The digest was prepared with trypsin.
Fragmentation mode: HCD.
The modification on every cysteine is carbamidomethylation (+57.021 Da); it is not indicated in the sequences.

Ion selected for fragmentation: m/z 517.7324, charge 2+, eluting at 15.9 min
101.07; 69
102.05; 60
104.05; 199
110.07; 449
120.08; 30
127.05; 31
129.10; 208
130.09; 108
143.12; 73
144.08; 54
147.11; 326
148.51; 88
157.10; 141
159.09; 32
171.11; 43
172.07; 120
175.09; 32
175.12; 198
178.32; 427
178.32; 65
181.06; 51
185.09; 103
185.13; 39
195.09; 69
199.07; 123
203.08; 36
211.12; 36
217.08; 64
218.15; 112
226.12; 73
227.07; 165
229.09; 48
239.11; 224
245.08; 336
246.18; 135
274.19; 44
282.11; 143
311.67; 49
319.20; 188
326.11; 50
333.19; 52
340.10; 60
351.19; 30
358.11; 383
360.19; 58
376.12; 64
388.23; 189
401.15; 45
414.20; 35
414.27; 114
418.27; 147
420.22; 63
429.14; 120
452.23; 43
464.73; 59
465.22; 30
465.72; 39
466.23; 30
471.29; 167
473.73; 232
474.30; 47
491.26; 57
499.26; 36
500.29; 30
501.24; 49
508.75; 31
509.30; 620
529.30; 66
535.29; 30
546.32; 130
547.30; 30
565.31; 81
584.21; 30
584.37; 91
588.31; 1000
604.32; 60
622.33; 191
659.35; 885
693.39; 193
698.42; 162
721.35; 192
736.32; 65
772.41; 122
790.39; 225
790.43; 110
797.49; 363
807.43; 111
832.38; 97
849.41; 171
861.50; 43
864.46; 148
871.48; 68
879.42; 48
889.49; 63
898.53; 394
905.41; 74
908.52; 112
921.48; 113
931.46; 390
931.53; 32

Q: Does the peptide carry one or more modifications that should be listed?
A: No modifications to list.

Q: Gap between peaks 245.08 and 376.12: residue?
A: The match is methionine (M): gap 131.04, residue mass 131.04.

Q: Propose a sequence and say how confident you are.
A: EDMAAENVR (prob. 0.99)

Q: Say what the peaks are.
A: 102.05 a1, 104.05 immonium M, 175.12 y1, 217.08 a2, 227.07 b2-H2O, 245.08 b2, 274.19 y2, 358.11 b3-H2O, 376.12 b3, 388.23 y3, 414.20 int(AENV), 429.14 b4-H2O, 499.26 y4-H2O, 588.31 y5, 659.35 y6, 790.39 y7, 905.41 y8
Probably mixed in: HTVNIGPAVK, charge 2, m/z 518.30; its peaks: 147.11 y1, 239.11 b2, 246.18 y2, 414.27 y4, 452.23 b4, 471.29 y5, 565.31 b5, 584.37 y6, 622.33 b6, 698.42 y7, 797.49 y8, 889.49 b9, 898.53 y9